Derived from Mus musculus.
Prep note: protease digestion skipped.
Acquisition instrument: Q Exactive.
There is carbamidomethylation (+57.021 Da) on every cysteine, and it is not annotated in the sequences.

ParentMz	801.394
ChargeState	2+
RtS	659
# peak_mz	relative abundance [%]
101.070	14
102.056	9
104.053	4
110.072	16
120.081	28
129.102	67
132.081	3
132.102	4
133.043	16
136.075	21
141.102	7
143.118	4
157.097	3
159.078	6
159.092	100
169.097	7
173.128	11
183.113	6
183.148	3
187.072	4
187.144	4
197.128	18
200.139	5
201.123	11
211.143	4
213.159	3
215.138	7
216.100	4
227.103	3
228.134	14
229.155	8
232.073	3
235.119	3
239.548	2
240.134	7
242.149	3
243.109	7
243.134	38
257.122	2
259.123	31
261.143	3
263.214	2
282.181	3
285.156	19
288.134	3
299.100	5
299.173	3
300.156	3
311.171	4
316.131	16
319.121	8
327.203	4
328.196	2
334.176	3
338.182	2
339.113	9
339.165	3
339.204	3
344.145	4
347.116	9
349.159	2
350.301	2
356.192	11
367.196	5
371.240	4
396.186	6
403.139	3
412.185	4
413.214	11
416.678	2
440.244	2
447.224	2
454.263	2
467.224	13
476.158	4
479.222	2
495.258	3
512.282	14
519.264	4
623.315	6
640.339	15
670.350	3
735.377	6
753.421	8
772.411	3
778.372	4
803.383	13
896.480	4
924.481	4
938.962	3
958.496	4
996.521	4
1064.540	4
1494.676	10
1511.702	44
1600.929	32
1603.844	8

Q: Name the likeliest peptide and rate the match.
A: VGQAGVQIGNACWEL
Confidence in the match: very strong, 99%

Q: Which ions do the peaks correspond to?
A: y_1 (132.102); y_2 (261.143); y_3 (447.224); b_2 (157.097); b_3 (285.156); b_4 (356.192); b_5 (413.214); b_6 (512.282); b_7 (640.339); b_8 (753.421); b_10 (924.481); y_2-H2O (243.134); b_4-H2O (338.182); b_4-NH3 (339.165); b_5-NH3 (396.186); b_6-NH3 (495.258); b_7-NH3 (623.315); a_2 (129.102); a_4 (328.196); internal-AGV (228.134); internal-GNA (243.109); internal-GQA (257.122); internal-QIG (299.173); internal-GNAC (403.139); internal-CWE (476.158); immonium Q (101.070); immonium E (102.056); immonium C(cam) (133.043); immonium W (159.092)